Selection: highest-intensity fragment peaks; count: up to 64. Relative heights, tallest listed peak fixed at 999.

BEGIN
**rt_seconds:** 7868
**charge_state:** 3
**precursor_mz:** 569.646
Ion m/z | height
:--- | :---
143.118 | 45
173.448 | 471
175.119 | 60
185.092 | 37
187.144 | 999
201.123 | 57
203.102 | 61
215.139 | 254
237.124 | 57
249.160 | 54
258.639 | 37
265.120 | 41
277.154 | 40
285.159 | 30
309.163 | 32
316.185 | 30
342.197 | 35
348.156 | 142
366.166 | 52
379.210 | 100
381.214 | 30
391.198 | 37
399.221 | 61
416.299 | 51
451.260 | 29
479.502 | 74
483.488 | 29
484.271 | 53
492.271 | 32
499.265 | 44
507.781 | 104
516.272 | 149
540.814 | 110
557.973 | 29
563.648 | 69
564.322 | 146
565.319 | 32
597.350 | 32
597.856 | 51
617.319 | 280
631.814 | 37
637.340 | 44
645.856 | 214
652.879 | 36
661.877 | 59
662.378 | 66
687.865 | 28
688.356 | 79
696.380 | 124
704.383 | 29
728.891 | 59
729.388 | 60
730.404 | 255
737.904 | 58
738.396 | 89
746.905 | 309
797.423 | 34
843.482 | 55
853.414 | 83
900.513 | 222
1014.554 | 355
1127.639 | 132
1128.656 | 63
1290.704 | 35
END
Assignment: TLTTYLNGLLTHGFR
Conf.: 99%
Modifications: none
Molecular formula: C78H123N21O22
Backbone bonds with an ion: 12 of 14
Source protein: Methyltransferase domain protein (CLOSTASPAR_06264, C0DAG1)
Protein positions: 193-207
Species: [Clostridium] asparagiforme
Precursor neutral mass: 1705.916 Da
Identified fragments: 175.119 y1, 185.092 int. TT-H2O, 187.144 a2, 203.102 int. TT, 215.139 b2, 237.124 int. TY-CO, 249.160 int. YL-CO, 258.639 y4^2, 265.120 int. TY, 277.154 int. YL, 285.159 int. LNG, 309.163 y5^2, 316.185 b3, 348.156 int. TTY-H2O, 366.166 int. TTY, 379.210 y3, 391.198 int. YLN, 499.265 y9-NH3^2, 507.781 y9^2, 516.272 y4, 563.648 prec-H2O^3, 564.322 y10^2, 617.319 y5, 637.340 y11-NH3^2, 645.856 y11^2, 687.865 y12-NH3^2, 696.380 y12^2, 730.404 y6, 737.904 y13-H2O^2, 738.396 y13-NH3^2, 746.905 y13^2, 843.482 y7, 900.513 y8, 1014.554 y9, 1127.639 y10, 1290.704 y11

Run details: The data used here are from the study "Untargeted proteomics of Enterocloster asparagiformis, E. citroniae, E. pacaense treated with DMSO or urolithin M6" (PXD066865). Sample details: material: cell lysate; treatment: vehicle (DMSO); time: 4 h. Proteolysis: trypsin. Recorded on Orbitrap Fusion.